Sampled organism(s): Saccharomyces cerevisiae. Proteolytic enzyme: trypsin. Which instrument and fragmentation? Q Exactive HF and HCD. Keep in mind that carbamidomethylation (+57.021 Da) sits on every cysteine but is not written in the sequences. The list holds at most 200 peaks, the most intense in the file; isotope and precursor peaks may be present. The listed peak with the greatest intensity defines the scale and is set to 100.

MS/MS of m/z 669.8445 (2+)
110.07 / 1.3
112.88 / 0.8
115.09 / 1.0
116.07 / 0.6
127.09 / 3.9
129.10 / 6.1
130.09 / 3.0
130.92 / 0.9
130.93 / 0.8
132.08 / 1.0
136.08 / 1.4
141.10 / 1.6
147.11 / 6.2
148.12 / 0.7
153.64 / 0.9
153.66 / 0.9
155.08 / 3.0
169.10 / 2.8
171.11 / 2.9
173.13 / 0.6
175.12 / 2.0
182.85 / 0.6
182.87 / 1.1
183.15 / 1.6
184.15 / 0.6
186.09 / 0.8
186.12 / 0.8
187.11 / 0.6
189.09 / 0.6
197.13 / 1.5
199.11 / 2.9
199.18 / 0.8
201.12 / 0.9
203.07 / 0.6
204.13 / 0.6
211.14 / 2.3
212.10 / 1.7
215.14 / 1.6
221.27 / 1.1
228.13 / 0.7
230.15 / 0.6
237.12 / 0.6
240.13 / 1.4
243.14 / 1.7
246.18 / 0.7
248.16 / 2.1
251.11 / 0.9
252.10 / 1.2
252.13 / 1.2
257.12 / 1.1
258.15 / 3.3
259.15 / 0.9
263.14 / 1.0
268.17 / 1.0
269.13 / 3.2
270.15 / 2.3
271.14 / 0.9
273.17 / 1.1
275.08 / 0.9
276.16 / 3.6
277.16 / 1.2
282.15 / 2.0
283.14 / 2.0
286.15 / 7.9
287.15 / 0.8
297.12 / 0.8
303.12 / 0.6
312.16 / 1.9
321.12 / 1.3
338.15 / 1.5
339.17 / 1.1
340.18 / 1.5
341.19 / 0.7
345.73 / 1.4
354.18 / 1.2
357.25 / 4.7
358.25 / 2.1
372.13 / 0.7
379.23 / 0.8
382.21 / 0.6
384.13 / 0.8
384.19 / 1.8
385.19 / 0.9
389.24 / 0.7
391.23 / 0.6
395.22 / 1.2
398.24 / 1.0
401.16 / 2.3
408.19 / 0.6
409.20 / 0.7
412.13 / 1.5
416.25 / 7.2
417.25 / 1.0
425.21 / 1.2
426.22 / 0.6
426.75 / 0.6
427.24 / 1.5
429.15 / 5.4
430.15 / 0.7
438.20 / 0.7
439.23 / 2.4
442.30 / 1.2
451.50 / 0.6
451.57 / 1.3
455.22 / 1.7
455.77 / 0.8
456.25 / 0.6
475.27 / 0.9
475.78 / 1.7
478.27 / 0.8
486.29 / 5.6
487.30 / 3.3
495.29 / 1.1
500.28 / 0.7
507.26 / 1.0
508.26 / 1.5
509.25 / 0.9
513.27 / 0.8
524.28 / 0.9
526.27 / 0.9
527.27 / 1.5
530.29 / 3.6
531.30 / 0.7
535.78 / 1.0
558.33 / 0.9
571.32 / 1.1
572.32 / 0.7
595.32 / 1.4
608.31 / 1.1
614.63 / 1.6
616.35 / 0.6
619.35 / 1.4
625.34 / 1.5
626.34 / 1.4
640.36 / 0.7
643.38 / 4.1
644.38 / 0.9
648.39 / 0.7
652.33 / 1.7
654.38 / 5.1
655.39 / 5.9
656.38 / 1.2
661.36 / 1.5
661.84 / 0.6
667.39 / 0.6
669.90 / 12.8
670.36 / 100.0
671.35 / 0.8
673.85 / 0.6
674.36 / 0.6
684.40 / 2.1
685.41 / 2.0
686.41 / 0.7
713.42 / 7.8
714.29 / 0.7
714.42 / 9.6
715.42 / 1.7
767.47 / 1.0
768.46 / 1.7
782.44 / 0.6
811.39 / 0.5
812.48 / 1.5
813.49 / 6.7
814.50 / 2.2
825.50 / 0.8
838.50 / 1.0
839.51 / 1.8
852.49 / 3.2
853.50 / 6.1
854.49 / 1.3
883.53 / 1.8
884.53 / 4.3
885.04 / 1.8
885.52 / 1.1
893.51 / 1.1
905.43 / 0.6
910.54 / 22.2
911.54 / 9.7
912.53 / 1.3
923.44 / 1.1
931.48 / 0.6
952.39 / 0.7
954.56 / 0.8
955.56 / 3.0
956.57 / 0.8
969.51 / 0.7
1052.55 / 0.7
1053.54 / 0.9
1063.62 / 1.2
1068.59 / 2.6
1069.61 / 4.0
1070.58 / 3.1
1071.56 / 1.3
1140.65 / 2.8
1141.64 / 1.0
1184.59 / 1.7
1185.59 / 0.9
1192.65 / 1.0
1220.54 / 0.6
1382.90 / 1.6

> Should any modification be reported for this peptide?
No, there is none to report.

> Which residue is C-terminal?
K, lysine.

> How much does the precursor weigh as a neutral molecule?
The value is 1337.674 Da, the product of (m/z − 1.00728) and 2.

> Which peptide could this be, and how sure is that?
GPNCPGIINPATK
Confidence: 99%

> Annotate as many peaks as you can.
y9 = 910.54; y9 13C = 911.54; y4 = 416.25; y8 = 813.49; y1 = 147.11; y1-18 = 129.10; b4 = 429.15; y6 = 643.38; a2 = 127.09; y5 = 530.29; b3 = 269.13; b2 = 155.08; y1-17 = 130.09; a4 = 401.16; y8 13C = 814.50; y2 = 248.16; internal NPA = 283.14; internal NPAT = 384.19; b4-17 = 412.13; b3-17 = 252.10; internal PGIIN = 495.29; b9 = 923.44; y9-17 = 893.51; y4-18 = 398.24; y4 13C = 417.25; internal PGI = 268.17; b3-18 = 251.11; y6 13C = 644.38; y10-17 = 1053.54; internal NPAT 13C = 385.19; y9(2+) = 455.77; y5 13C = 531.30; internal PNC = 372.13; y10-18 = 1052.55; y1 13C = 148.12; y2-18 = 230.15; b9-18 = 905.43

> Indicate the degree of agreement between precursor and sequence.
-1.3 ppm, based on a calculated m/z of 669.8454.

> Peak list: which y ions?
y1, y2, y4, y5, y6, y8 and y9.

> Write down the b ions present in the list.
b2, b3, b4 and b9.